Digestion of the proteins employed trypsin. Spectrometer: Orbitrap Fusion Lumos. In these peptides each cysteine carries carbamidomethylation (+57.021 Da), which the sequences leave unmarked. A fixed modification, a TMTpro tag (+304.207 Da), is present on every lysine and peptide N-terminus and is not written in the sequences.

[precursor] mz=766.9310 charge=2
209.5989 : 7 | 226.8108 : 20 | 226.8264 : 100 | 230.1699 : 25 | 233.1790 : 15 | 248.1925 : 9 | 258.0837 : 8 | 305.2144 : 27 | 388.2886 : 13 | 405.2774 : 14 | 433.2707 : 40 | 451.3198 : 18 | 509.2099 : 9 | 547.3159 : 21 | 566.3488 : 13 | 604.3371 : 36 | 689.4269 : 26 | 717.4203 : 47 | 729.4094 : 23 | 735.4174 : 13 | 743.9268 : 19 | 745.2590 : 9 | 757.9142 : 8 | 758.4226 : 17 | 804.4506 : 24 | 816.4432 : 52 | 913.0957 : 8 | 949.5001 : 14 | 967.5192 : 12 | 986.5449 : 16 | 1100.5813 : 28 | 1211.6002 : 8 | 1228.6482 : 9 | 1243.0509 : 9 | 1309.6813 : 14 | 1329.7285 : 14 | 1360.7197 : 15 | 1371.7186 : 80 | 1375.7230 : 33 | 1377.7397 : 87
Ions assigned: 451.3198 y1+, 566.3488 y2+, 729.4094 y3+, 816.4432 y4+, 986.5449 y6+, 1100.5813 y7+, 433.2707 b1+, 547.3159 b2+, 604.3371 b3+, 717.4203 b4+, 804.4506 b5+, 967.5192 b6+, 949.5001 b6-H2O+, 405.2774 a1+, 689.4269 a4+, 758.4226 precursor-NH3++, 305.2144 cleaved tag
What it could be:
#1 QNGISYS[+27.9949]K	high, 90%
Modified residues: formylation on S7; Bonds covered: 7 of 7; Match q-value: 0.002; Order not fixed by the main ion series: none